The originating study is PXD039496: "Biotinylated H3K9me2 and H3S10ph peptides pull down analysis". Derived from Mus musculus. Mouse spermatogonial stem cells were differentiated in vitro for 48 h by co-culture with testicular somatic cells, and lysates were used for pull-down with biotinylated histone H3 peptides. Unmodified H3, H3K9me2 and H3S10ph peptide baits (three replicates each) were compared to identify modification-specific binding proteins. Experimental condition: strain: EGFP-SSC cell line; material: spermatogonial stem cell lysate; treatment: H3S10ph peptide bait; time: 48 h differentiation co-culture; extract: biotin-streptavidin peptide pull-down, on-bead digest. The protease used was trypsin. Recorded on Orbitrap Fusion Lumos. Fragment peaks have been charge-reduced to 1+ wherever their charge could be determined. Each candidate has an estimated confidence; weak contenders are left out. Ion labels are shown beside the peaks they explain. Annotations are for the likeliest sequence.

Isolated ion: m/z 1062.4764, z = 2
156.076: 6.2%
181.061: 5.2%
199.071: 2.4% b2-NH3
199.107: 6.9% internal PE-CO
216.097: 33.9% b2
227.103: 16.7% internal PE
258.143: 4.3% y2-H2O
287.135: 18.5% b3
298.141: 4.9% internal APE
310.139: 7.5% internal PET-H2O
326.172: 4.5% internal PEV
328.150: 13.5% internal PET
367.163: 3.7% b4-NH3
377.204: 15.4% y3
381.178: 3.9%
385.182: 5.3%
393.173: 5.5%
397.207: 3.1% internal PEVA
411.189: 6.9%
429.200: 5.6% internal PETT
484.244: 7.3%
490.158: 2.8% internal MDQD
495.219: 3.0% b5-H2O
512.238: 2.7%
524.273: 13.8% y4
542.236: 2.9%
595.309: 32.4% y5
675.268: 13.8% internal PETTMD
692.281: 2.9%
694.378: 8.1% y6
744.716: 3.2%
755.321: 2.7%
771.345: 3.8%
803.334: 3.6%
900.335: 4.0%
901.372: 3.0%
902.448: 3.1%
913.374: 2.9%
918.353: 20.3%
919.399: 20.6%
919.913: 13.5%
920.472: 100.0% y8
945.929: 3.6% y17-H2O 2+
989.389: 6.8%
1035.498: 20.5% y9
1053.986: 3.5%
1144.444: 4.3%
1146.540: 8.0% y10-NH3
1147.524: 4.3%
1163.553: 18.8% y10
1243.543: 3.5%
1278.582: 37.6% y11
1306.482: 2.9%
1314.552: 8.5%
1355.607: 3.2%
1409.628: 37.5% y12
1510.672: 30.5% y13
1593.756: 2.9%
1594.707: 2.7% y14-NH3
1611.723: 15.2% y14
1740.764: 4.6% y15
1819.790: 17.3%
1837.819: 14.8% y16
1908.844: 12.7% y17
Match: SQAPETTMDQDPEVAFTEK
Chance of being right: 99%
Modified residues: none; Elemental formula: C89H138N22O36S; Precursor error: +0.8 ppm; Share of listed intensity explained: 74%; Protein's organism: Mus musculus; Order not fixed by the main ion series: S1-Q2, P12-E13, T17-K19